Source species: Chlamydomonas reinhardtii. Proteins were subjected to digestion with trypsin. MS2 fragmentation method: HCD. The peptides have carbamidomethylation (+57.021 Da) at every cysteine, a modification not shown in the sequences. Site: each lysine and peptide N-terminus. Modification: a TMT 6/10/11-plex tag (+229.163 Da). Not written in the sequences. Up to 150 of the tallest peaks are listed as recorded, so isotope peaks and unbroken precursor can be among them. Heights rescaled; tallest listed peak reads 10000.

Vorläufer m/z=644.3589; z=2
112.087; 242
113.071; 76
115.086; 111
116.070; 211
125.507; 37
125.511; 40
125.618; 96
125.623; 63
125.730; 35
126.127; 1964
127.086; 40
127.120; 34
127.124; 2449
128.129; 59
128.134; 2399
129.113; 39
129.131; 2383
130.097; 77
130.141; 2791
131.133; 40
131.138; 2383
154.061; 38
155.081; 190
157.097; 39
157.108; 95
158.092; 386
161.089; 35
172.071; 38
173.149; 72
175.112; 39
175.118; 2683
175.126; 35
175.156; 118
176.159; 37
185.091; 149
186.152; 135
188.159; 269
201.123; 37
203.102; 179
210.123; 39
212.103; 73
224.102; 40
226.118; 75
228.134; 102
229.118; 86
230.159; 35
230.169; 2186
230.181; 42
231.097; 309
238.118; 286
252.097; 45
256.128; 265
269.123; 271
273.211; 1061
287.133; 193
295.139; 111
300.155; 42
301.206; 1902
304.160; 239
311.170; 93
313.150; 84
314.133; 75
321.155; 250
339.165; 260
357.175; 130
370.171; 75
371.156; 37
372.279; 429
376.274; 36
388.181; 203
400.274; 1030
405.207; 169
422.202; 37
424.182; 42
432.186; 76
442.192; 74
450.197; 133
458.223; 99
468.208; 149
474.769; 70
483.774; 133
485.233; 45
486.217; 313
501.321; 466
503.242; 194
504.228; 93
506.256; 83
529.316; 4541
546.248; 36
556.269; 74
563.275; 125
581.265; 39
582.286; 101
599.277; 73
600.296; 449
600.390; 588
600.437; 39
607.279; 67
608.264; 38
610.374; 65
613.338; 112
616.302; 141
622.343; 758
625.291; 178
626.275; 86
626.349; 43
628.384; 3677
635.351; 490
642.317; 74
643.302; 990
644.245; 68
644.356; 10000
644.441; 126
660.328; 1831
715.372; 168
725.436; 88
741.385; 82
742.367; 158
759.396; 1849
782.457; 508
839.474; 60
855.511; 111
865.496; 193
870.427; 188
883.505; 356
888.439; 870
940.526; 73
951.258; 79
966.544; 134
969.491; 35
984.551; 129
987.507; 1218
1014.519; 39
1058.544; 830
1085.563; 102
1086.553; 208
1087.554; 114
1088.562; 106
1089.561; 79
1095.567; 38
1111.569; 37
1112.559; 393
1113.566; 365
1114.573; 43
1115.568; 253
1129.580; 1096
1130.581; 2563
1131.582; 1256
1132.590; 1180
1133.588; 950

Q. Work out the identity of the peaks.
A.
175.118 y1
304.160 y2
405.207 y3
506.256 y4
563.275 y5
660.328 y6
759.396 y7
888.439 y8
987.507 y9
301.206 b1
400.274 b2
529.316 b3
628.384 b4
725.436 b5
782.457 b6
883.505 b7
984.551 b8
157.108 y1-H2O
158.092 y1-NH3
287.133 y2-NH3
388.181 y3-NH3
546.248 y5-NH3
642.317 y6-H2O
741.385 y7-H2O
742.367 y7-NH3
870.427 y8-H2O
969.491 y9-H2O
610.374 b4-H2O
865.496 b7-H2O
966.544 b8-H2O
273.211 a1
372.279 a2
501.321 a3
600.390 a4
855.511 a7
635.351 precursor-H2O^2+
644.356 precursor^2+
127.086 internal-PG-CO
155.081 internal-PG
185.091 internal-TT-H2O
201.123 internal-VE-CO
203.102 internal-TT
229.118 internal-VE
231.097 internal-TE
238.118 internal-PGT-H2O
256.128 internal-PGT
357.175 internal-PGTT
486.217 internal-PGTTE
112.087 Imm-R-NH3
129.113 Imm-R
230.169 cleaved tag
126.127 tag reporter
127.120 tag reporter
127.124 tag reporter
128.129 tag reporter
128.134 tag reporter
129.131 tag reporter
130.141 tag reporter
131.133 tag reporter
131.138 tag reporter

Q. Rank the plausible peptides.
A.
* AVEVPGTTER | confident, 99%

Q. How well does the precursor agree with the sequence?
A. Computed m/z 644.3589, giving -0.1 ppm error.

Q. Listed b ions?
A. b1, b2, b3, b4, b5, b6, b7 and b8.

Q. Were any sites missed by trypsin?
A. No site was missed.

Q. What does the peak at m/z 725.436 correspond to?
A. That peak, m/z 725.436, is b5: the first 5 residues (AVEVP), charge 1+.